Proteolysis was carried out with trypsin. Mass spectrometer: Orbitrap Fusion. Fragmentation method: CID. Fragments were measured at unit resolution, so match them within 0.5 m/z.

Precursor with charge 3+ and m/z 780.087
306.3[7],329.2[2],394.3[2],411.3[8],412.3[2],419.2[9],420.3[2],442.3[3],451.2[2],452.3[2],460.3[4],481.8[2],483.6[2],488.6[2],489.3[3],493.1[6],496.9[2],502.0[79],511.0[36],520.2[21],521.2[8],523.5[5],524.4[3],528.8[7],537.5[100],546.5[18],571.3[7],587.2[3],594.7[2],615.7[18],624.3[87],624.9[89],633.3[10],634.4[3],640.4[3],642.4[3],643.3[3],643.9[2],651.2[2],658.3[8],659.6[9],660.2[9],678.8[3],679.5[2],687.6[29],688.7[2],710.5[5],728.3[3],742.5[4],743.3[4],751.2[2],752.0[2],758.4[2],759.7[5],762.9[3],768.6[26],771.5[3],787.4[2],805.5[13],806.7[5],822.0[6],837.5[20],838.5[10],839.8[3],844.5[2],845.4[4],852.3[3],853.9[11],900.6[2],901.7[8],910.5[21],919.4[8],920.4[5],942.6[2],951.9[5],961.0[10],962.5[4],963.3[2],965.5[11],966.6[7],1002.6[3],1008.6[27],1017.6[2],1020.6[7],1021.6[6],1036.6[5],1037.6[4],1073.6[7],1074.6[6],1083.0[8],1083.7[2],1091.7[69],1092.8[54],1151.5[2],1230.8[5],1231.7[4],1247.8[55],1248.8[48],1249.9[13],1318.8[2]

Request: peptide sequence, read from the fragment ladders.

Precursor record: m/z 780.087 | charge 3+ | neutral mass 2337.239 Da.

With water plus a proton (19.018) as the starting point, the y ladder from the C-terminus reads:
y2 306.3: +287.3 = a gap that fits M + R, or T + W (order open)
y3 419.2: +112.9 = L/I
y4 520.2: +101.0 = T
y5 633.3: +113.1 = L/I
y7 837.5: +204.2 = a gap that fits F + G, or G + M(+15.99) (order open)
y8 965.5: +128.0 = Q
y9 1036.6: +71.1 = A
y11 1247.8: +211.2 = a gap that fits N + P (order open)
y12 1318.8: +71.0 = A
From the last y ion to the whole peptide (MH+): 1019.4 = a gap that this step does not resolve

The b series is read from the N-terminus and starts from a proton (1.007):
b1 329.2: +328.2 = V with the terminal +229.16
b2 442.3: +113.1 = L/I
b3 571.3: +129.0 = E
b4 658.3: +87.0 = S
b5 805.5: +147.2 = F
b6 919.4: +113.9 = N
b7 1020.6: +101.2 = T
b8 1091.7: +71.1 = A

Reading, N- to C-terminus: [+229.1629]-VLESFNTA[gap 211.2]AQ[gap 204.2]LTL[gap 287.3] (unresolved stretches are given as masses). Each L may be isoleucine.

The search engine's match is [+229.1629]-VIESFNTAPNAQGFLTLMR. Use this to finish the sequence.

- PN: calculated 211.096, observed 211.2
- GF: calculated 204.090, observed 204.2
- MR: calculated 287.142, observed 287.3
Whole peptide: calculated 2337.235 Da, measured 2337.239.

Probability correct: 99%
Fragment matches: 306.3 -> y(2) | 419.2 -> y(3) | 520.2 -> y(4) | 633.3 -> y(5) | 837.5 -> y(7) | 965.5 -> y(8) | 1036.6 -> y(9) | 1247.8 -> y(11) | 624.3 -> y(11)^2 | 1318.8 -> y(12) | 660.2 -> y(12)^2 | 710.5 -> y(13)^2 | 329.2 -> b(1) | 442.3 -> b(2) | 571.3 -> b(3) | 658.3 -> b(4) | 805.5 -> b(5) | 919.4 -> b(6) | 1020.6 -> b(7) | 511.0 -> b(7)^2 | 1091.7 -> b(8) | 546.5 -> b(8)^2 | 687.6 -> b(11)^2 | 853.9 -> b(14)^2 | 961.0 -> b(16)^2 | 420.3 -> y(3) isotope | 521.2 -> y(4) isotope | 634.4 -> y(5) isotope | 806.7 -> b(5) isotope | 838.5 -> y(7) isotope | 920.4 -> b(6) isotope | 966.6 -> y(8) isotope | 1021.6 -> b(7) isotope | 1092.8 -> b(8) isotope | 1248.8 -> y(11) isotope